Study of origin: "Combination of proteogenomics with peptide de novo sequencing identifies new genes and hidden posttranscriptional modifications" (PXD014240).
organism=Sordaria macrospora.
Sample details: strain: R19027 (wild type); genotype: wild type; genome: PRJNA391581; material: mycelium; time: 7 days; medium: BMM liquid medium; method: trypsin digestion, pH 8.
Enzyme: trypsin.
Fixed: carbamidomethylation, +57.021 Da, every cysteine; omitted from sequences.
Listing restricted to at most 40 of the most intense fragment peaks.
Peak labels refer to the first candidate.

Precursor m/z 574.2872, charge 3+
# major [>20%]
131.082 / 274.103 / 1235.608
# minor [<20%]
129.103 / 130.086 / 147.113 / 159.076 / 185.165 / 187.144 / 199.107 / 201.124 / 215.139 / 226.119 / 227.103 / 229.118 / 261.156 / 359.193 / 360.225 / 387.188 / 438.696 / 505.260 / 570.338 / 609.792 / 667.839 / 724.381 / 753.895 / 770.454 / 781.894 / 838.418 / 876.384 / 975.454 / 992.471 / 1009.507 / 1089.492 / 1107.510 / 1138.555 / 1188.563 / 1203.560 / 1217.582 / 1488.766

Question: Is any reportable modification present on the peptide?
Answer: No modification to report.

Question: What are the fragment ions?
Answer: 147.113 = y_1, 261.156 = y_2, 131.082 = y_2^2+, 360.225 = y_3, 1009.507 = y_9, 505.260 = y_9^2+, 1138.555 = y_10, 1235.608 = y_11, 667.839 = y_12^2+, 724.381 = y_13^2+, 781.894 = y_14^2+, 159.076 = b_2, 274.103 = b_3, 387.188 = b_4, 129.103 = y_1-H2O, 130.086 = y_1-NH3, 992.471 = y_9-NH3, 1217.582 = y_11-H2O, 609.792 = y_11-NH3^2+, 359.193 = a_4, 199.107 = internal PE-CO, 201.124 = internal DI-CO, 227.103 = internal PE, 229.118 = internal DI

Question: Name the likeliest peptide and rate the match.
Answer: SADIVPESGRFSDVNK, very strong, 99%

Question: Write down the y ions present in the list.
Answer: y1, y2, y3, y9, y10, y11, y12, y13 and y14.